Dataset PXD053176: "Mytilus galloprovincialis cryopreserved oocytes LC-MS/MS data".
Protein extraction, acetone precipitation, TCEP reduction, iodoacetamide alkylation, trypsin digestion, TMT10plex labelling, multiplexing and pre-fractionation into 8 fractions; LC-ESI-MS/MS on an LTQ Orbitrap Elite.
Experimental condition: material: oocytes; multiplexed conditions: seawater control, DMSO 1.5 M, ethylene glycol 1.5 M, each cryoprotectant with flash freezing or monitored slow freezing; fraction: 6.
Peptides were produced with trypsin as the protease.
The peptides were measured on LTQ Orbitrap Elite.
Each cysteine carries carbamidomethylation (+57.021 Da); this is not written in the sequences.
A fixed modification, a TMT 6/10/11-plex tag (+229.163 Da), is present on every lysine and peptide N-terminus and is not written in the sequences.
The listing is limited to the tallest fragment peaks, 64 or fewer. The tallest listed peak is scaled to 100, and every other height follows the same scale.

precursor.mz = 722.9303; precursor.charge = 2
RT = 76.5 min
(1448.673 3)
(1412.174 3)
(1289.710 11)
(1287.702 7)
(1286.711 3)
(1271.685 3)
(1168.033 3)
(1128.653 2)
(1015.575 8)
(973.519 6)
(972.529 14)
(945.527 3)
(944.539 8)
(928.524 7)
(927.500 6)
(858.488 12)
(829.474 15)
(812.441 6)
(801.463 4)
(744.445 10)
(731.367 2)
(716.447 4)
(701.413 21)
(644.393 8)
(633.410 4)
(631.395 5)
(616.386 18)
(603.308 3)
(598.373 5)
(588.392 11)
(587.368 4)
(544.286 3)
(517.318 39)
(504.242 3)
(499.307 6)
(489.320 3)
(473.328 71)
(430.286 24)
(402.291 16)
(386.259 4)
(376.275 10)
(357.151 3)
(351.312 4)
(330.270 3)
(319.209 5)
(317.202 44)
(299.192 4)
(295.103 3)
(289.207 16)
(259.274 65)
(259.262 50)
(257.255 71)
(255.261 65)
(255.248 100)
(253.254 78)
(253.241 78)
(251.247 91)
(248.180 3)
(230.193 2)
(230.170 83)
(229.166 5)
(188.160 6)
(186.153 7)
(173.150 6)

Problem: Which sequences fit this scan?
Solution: SISVQGGNPK, 99%

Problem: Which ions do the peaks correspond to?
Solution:
* 376.275 = y1
* 473.328 = y2
* 587.368 = y3
* 644.393 = y4
* 701.413 = y5
* 829.474 = y6
* 1015.575 = y8
* 1128.653 = y9
* 317.202 = b1
* 430.286 = b2
* 517.318 = b3
* 616.386 = b4
* 744.445 = b5
* 801.463 = b6
* 858.488 = b7
* 972.529 = b8
* 812.441 = y6-17
* 499.307 = b3-18
* 598.373 = b4-18
* 289.207 = a1
* 402.291 = a2
* 489.320 = a3
* 588.392 = a4
* 716.447 = a5
* 944.539 = a8
* 357.151 = internal-QGGN
* 230.170 = cleaved tag

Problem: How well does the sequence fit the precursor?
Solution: The calculated value is m/z 722.9298, and the resulting error is +0.6 ppm.

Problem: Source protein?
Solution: Major facilitator superfamily (MFS) profile domain-containing protein (MGAL_10B056927, A0A8B6C857), residues 310 to 319.